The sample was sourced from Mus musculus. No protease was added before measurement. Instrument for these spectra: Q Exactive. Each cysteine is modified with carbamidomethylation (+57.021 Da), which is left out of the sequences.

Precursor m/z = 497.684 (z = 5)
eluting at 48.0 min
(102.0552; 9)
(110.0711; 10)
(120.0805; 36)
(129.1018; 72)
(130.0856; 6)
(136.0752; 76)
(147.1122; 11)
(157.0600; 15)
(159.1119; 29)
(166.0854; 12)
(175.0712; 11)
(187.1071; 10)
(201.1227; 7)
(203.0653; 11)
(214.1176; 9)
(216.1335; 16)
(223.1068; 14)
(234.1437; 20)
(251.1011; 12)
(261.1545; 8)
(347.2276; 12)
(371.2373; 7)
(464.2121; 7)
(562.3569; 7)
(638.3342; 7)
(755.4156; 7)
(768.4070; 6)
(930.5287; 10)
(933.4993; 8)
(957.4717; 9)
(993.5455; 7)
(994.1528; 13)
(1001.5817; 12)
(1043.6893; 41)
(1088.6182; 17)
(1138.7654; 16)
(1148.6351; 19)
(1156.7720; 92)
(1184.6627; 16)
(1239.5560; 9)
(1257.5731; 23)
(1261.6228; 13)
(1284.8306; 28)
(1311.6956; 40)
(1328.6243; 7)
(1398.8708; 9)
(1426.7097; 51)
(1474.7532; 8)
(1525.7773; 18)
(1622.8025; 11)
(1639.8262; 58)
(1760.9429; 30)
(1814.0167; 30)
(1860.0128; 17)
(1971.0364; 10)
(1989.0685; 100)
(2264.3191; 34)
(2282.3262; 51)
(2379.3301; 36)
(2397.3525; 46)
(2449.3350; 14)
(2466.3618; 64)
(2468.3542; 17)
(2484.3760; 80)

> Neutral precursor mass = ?
That works out to 2483.384 Da: (m/z − 1.00728) × 5.

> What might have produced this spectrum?
#1 SDNQRLKDENGALIRVISKLSK (very high, 99%)

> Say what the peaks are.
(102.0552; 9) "immonium E"
(110.0711; 10) "?"
(120.0805; 36) "?"
(129.1018; 72) "y1-H2O+"
(130.0856; 6) "y1-NH3+"
(136.0752; 76) "?"
(147.1122; 11) "y1+"
(157.0600; 15) "?"
(159.1119; 29) "y4+++"
(166.0854; 12) "?"
(175.0712; 11) "a2+"
(187.1071; 10) "?"
(201.1227; 7) "?"
(203.0653; 11) "b2+"
(214.1176; 9) "?"
(216.1335; 16) "y2-H2O+"
(223.1068; 14) "?"
(234.1437; 20) "y2+"
(251.1011; 12) "?"
(261.1545; 8) "?"
(347.2276; 12) "y3+"
(371.2373; 7) "?"
(464.2121; 7) "?"
(562.3569; 7) "y5+"
(638.3342; 7) "?"
(755.4156; 7) "?"
(768.4070; 6) "?"
(930.5287; 10) "?"
(933.4993; 8) "?"
(957.4717; 9) "b8+"
(993.5455; 7) "?"
(994.1528; 13) "?"
(1001.5817; 12) "?"
(1043.6893; 41) "y9+"
(1088.6182; 17) "?"
(1138.7654; 16) "y10-H2O+"
(1148.6351; 19) "?"
(1156.7720; 92) "y10+"
(1184.6627; 16) "?"
(1239.5560; 9) "b11-H2O+"
(1257.5731; 23) "b11+"
(1261.6228; 13) "?"
(1284.8306; 28) "y12+"
(1311.6956; 40) "?"
(1328.6243; 7) "b12+"
(1398.8708; 9) "y13+"
(1426.7097; 51) "?"
(1474.7532; 8) "?"
(1525.7773; 18) "?"
(1622.8025; 11) "?"
(1639.8262; 58) "?"
(1760.9429; 30) "?"
(1814.0167; 30) "?"
(1860.0128; 17) "?"
(1971.0364; 10) "?"
(1989.0685; 100) "?"
(2264.3191; 34) "y20-H2O+"
(2282.3262; 51) "y20+"
(2379.3301; 36) "y21-H2O+"
(2397.3525; 46) "y21+"
(2449.3350; 14) "?"
(2466.3618; 64) "?"
(2468.3542; 17) "?"
(2484.3760; 80) "precursor+"

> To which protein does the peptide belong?
Protein phosphatase 1 regulatory subunit 12B (Ppp1r12b, Q8BG95), residues 955 to 976.